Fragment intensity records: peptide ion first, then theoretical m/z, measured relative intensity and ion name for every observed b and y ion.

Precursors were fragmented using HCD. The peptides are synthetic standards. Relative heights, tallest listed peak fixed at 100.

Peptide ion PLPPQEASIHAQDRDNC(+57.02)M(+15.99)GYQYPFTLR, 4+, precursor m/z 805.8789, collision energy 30
[175.12,14] [y(1)]
[211.14,46] [b(2)]
[288.20,2] [y(2)]
[317.19,21] [y(5)^2+]
[389.25,3] [y(3)]
[398.72,4] [y(6)^2+]
[536.32,7] [y(4)]
[633.37,100] [y(5)]
[717.65,9] [y(17)^3+]
[763.34,11] [y(18)^3+]
[796.44,43] [y(6)]
[820.42,2] [b(8)]
[918.91,2] [y(14)^2+]
[924.49,34] [y(7)]
[971.77,27] [y(24)^3+]
[1004.12,83] [y(25)^3+]
[1040.45,10] [y(16)^2+]
[1075.97,19] [y(17)^2+]
[1087.56,5] [y(8)]
[1144.58,13] [y(9)]
[1244.56,3] [y(20)^2+]
[1344.60,3] [y(22)^2+]

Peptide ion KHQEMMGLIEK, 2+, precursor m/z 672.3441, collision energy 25
[147.11,11] [y(1)]
[266.16,12] [b(2)]
[276.16,7] [y(2)]
[389.24,4] [y(3)]
[394.22,2] [b(3)]
[478.23,4] [b(8)^2+]
[523.26,2] [b(4)]
[559.34,3] [y(5)]
[599.29,3] [b(10)^2+]
[608.30,100] [y(10)^2+]
[690.39,1] [y(6)]
[821.43,4] [y(7)]
[842.36,1] [b(7)]
[950.47,8] [y(8)]
[955.45,7] [b(8)]
[1068.53,9] [b(9)]
[1078.53,20] [y(9)]
[1197.58,6] [b(10)]
[1215.59,7] [y(10)]

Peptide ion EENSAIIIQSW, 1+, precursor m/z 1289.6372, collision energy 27
[205.10,3] [y(1)]
[259.09,3] [b(2)]
[292.13,5] [y(2)]
[373.14,8] [b(3)]
[420.19,14] [y(3)]
[460.17,6] [b(4)]
[531.20,47] [b(5)]
[533.27,7] [y(4)]
[644.29,100] [b(6)]
[646.36,12] [y(5)]
[757.37,75] [b(7)]
[759.44,5] [y(6)]
[830.48,1] [y(7)]
[870.46,31] [b(8)]
[998.52,11] [b(9)]
[1031.55,1] [y(9)]
[1085.55,11] [b(10)]

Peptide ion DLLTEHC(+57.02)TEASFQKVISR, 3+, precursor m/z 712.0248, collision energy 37
[175.12,45] [y(1)]
[229.12,94] [b(2)]
[262.15,25] [y(2)]
[301.70,3] [y(5)^2+]
[342.20,13] [b(3)]
[375.24,59] [y(3)]
[439.27,4] [y(7)^2+]
[443.25,4] [b(4)]
[474.30,100] [y(4)]
[482.78,4] [y(8)^2+]
[518.30,10] [y(9)^2+]
[602.40,88] [y(5)]
[709.35,11] [b(6)]
[713.36,18] [y(12)^2+]
[730.46,61] [y(6)]
[781.89,41] [y(13)^2+]
[846.41,6] [y(14)^2+]
[869.38,16] [b(7)]
[877.53,35] [y(7)]
[896.94,23] [y(15)^2+]
[953.48,13] [y(16)^2+]
[964.56,47] [y(8)]
[970.43,6] [b(8)]
[1035.59,40] [y(9)]
[1099.47,20] [b(9)]
[1164.64,25] [y(10)]
[1170.51,19] [b(10)]
[1265.68,44] [y(11)]
[1425.72,42] [y(12)]

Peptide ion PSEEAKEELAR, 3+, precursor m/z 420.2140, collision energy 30
[175.12,9] [y(1)]
[185.09,7] [b(2)]
[246.16,8] [y(2)]
[314.13,3] [b(3)]
[359.24,13] [y(3)]
[373.21,6] [y(6)^2+]
[386.18,4] [b(7)^2+]
[408.73,15] [y(7)^2+]
[443.18,7] [b(4)]
[450.70,2] [b(8)^2+]
[473.25,12] [y(8)^2+]
[488.28,20] [y(4)]
[514.21,7] [b(5)]
[537.77,14] [y(9)^2+]
[581.29,100] [y(10)^2+]
[617.33,30] [y(5)]
[642.31,2] [b(6)]
[745.42,8] [y(6)]
[816.46,7] [y(7)]
[945.50,5] [y(8)]

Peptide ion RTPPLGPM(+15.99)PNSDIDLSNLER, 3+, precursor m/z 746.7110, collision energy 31
[175.12,10] [y(1)]
[258.16,20] [b(2)]
[304.16,2] [y(2)]
[311.69,11] [b(6)^2+]
[360.21,16] [b(7)^2+]
[433.73,8] [b(8)^2+]
[480.26,2] [y(8)^2+]
[531.29,9] [y(4)]
[565.35,39] [b(5)]
[582.80,2] [b(11)^2+]
[618.32,34] [y(5)]
[622.37,100] [b(6)]
[640.31,2] [b(12)^2+]
[686.84,25] [y(12)^2+]
[731.40,39] [y(6)]
[837.39,2] [y(15)^2+]
[846.43,63] [y(7)]
[866.46,65] [b(8)]
[959.52,32] [y(8)]
[990.99,3] [y(18)^2+]
[1074.54,19] [y(9)]
[1077.55,2] [b(10)]
[1161.57,27] [y(10)]
[1275.62,8] [y(11)]
[1279.61,5] [b(12)]
[1372.67,37] [y(12)]

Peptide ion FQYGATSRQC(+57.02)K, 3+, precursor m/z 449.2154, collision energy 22
[147.11,1] [y(1)]
[276.13,20] [b(2)]
[307.14,1] [y(2)]
[390.20,1] [y(6)^2+]
[425.71,2] [y(7)^2+]
[439.20,1] [b(3)]
[454.22,17] [y(8)^2+]
[535.76,100] [y(9)^2+]
[599.79,13] [y(10)^2+]
[678.34,1] [y(5)]
[907.44,1] [y(8)]

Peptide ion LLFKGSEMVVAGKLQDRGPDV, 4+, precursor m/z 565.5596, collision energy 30
[118.09,5] [y(1)]
[227.18,10] [b(2)]
[514.28,4] [y(9)^2+]
[542.79,26] [y(10)^2+]
[543.29,19] [y(5)]
[578.31,77] [y(11)^2+]
[627.84,100] [y(12)^2+]
[629.33,12] [y(18)^3+]
[658.32,6] [y(6)]
[677.38,26] [y(13)^2+]
[678.35,23] [y(19)^3+]
[716.05,9] [y(20)^3+]
[742.90,4] [y(14)^2+]
[775.43,23] [b(7)]
[786.37,12] [y(7)]
[879.45,10] [y(17)^2+]
[899.46,21] [y(8)]
[906.48,28] [b(8)]
[1005.54,7] [b(9)]
[1084.57,4] [y(10)]

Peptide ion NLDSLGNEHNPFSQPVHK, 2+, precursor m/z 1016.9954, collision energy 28
[147.11,3] [y(1)]
[228.13,15] [b(2)]
[284.17,60] [y(2)]
[343.16,5] [b(3)]
[430.19,8] [b(4)]
[480.29,100] [y(4)]
[695.38,17] [y(6)]
[745.86,19] [y(13)^2+]
[843.38,16] [b(8)]
[845.92,52] [y(15)^2+]
[903.43,18] [y(16)^2+]
[939.50,78] [y(8)]
[943.94,30] [b(17)^2+]
[980.44,27] [b(9)]
[1053.55,36] [y(9)]
[1094.49,64] [b(10)]
[1190.61,20] [y(10)]
[1490.71,6] [y(13)]
[1553.70,16] [b(14)]

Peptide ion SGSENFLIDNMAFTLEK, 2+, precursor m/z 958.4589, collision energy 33
[145.06,12] [b(2)]
[147.11,18] [y(1)]
[232.09,21] [b(3)]
[276.16,25] [y(2)]
[361.14,14] [b(4)]
[389.24,29] [y(3)]
[475.18,20] [b(5)]
[490.29,68] [y(4)]
[622.25,38] [b(6)]
[637.36,50] [y(5)]
[708.39,34] [y(6)]
[735.33,17] [b(7)]
[839.43,16] [y(7)]
[848.41,5] [b(8)]
[886.43,2] [y(15)^2+]
[953.48,34] [y(8)]
[963.44,2] [b(9)]
[1068.50,90] [y(9)]
[1077.48,2] [b(10)]
[1181.59,100] [y(10)]
[1208.53,2] [b(11)]
[1294.67,76] [y(11)]
[1441.74,21] [y(12)]
[1555.78,9] [y(13)]

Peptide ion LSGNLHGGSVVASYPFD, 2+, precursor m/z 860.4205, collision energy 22
[134.04,2] [y(1)]
[281.11,3] [y(2)]
[378.17,100] [y(3)]
[541.23,11] [y(4)]
[590.31,3] [b(13)^2+]
[628.26,4] [y(5)]
[720.37,5] [b(15)^2+]
[793.90,5] [b(16)^2+]
[922.47,3] [b(10)]
[1021.54,8] [b(11)]
[1092.58,10] [b(12)]
[1179.61,6] [b(13)]
[1342.68,35] [b(14)]

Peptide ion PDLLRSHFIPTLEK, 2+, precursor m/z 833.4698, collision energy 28
[147.11,14] [y(1)]
[276.16,9] [y(2)]
[389.24,9] [y(3)]
[483.76,10] [b(8)^2+]
[540.30,12] [b(9)^2+]
[587.34,85] [y(5)]
[595.36,6] [b(5)]
[639.35,11] [b(11)^2+]
[682.39,7] [b(6)]
[695.90,10] [b(12)^2+]
[700.42,8] [y(6)]
[727.43,44] [y(12)^2+]
[760.42,30] [b(13)^2+]
[966.52,20] [b(8)]
[1079.60,100] [b(9)]
[1227.68,8] [y(10)]
[1277.70,8] [b(11)]
[1390.78,7] [b(12)]
[1519.83,7] [b(13)]